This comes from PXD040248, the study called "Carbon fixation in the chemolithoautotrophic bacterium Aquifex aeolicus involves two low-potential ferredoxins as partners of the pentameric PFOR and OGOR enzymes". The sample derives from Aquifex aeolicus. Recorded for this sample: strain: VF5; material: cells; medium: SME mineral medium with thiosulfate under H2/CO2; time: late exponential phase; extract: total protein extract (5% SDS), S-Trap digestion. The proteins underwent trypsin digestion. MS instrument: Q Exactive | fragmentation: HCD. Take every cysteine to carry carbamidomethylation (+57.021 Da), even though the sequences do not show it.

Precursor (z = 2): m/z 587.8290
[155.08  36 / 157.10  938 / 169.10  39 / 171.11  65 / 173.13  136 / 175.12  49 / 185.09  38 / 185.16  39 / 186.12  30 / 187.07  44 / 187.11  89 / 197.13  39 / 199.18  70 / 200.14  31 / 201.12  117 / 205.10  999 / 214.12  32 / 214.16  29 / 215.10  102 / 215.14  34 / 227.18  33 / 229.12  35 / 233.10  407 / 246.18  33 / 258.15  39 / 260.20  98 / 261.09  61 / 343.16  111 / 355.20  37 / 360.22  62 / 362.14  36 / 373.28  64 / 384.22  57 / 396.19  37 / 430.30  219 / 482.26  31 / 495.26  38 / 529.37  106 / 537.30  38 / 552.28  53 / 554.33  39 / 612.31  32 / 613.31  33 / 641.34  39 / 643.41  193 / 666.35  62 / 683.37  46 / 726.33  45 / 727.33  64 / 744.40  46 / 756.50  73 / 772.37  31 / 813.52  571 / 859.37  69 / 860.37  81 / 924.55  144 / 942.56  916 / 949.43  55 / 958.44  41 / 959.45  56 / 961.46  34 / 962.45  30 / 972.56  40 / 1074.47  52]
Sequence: TMEGLNVGLIK (99%)
Molecular formula: C51H91N13O16S
Calculated monoisotopic mass: 1173.6427 Da
Bonds covered: 9 of 10
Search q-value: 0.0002
Observed mass: 1173.643 Da
Termini: one end was not made by the enzyme
Explained peaks: 260.20 y2; 373.28 y3; 430.30 y4; 529.37 y5; 643.41 y6; 756.50 y7; 813.52 y8; 942.56 y9; 537.30 y10++; 233.10 b2; 362.14 b3; 924.55 y9-H2O; 205.10 a2; 157.10 internal VG; 171.11 internal GL; 186.12 internal NV-CO; 187.07 internal EG; 199.18 internal LI-CO; 214.12 internal NV; 227.18 internal LI; 261.09 internal ME; 384.22 internal GLNV